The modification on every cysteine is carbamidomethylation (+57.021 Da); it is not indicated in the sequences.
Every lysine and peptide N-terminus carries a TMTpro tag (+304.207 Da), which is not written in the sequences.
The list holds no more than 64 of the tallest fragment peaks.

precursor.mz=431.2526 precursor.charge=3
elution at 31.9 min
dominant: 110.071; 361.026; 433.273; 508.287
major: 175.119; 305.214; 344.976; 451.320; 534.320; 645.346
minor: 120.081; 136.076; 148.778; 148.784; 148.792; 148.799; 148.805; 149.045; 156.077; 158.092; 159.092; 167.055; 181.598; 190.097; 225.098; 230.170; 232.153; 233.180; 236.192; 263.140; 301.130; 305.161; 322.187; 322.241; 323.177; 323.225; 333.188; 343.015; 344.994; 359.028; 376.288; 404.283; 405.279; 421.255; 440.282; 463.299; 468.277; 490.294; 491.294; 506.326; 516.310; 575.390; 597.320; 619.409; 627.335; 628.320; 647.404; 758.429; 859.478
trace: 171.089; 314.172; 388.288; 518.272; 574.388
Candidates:
1) QTIHSVFR (high, 99%)
Modified residues: only the fixed ones
Formula: C52[13C]7H95N15[15N]2O15
Error: -0.7 ppm
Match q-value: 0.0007
From protein: ATP-binding cassette sub-family D member 3 (Abcd3, P55096)
Protein positions: 290-297
Taxon: Mus musculus
Order not shown by the fragments: none
Peak labels: 110.071: imm. H, 120.081: imm. F, 158.092: y1-NH3, 175.119: y1, 225.098: internal HS, 305.161: y2-NH3, 305.214: tag ion, 314.172: y5-H2O²⁺, 322.187: y2, 323.177: y5²⁺, 405.279: a1, 421.255: y3, 433.273: b1, 506.326: a2, 508.287: y4, 516.310: b2-H2O, 534.320: b2, 619.409: a3, 627.335: y5-H2O, 628.320: y5-NH3, 645.346: y5, 647.404: b3, 758.429: y6, 859.478: y7

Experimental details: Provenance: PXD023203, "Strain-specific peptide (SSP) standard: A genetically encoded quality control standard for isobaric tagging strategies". The biological material was derived from Mus musculus. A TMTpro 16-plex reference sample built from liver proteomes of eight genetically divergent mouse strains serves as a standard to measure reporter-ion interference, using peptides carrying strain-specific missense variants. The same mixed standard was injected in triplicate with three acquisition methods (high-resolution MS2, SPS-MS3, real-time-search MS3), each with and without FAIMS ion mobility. Sample details: material: liver; mixed channels: liver from 8 mouse strains (129S1/SvImJ, A/J, C57BL/6J, CAST/EiJ, NOD/ShiLtJ, NZO/HlLtJ, PWK/PhJ, WSB/EiJ). The protease here was trypsin. Peptides were fragmented with HCD and the spectra were recorded on Orbitrap Eclipse.